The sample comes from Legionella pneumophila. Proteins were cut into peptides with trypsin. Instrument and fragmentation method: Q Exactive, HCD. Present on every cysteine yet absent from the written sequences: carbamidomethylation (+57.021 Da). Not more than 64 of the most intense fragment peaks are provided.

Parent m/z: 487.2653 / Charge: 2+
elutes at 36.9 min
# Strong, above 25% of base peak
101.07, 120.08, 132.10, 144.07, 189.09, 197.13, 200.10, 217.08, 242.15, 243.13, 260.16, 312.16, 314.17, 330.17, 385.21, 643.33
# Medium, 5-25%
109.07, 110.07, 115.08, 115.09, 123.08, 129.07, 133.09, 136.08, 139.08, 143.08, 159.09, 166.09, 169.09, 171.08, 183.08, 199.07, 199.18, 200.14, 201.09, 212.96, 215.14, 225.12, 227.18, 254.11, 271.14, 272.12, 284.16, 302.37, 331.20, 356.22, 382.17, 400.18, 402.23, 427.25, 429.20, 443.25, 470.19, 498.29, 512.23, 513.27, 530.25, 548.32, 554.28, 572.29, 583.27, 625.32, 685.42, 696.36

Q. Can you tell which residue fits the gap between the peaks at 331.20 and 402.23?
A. They sit 71.03 apart, and that matches alanine (A) (residue mass 71.04).

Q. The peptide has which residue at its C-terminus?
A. Leucine or isoleucine, written L/I.

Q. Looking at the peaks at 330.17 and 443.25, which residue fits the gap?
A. Gap of 113.08 observed, consistent with residue mass 113.08 for leucine or isoleucine (L/I).

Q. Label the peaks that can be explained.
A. 132.10 y1+ +L | 260.16 y2+ +Q | 331.20 y3+ +A | 402.23 y4+ +A | 217.08 b2+ +DT | 330.17 b3+ +I | 443.25 b4+ +I | 572.29 b5+ +E | 643.33 b6+ +A | 242.15 y2-H2O+ | 243.13 y2-NH3+ | 314.17 y3-NH3+ | 385.21 y4-NH3+ | 513.27 y5-H2O+ | 199.07 b2-H2O+ | 312.16 b3-H2O+ | 554.28 b5-H2O+ | 625.32 b6-H2O+ | 696.36 b7-H2O+ | 189.09 a2+ | 115.09 AA-CO internal | 143.08 AA internal | 183.08 EA-H2O internal | 197.13 TI-H2O internal | 199.18 II-CO internal | 200.10 AQ internal | 201.09 EA internal | 215.14 TI internal | 227.18 II internal | 254.11 EAA-H2O internal | 271.14 AAQ internal | 272.12 EAA internal | 356.22 IIE internal | 400.18 EAAQ internal | 427.25 IIEA internal | 101.07 Imm-Q

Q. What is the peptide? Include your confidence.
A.
1. DTIIEAAQL (prob. 0.99)

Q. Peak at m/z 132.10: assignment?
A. The ion observed at m/z 132.10 is y1+. It represents the last residue (L), charge 1+.

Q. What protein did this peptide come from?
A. NADH-quinone oxidoreductase subunit L (nuoL, A0A4Q5N984), residues 413 to 421; the same sequence is also encoded elsewhere (other genes: 2).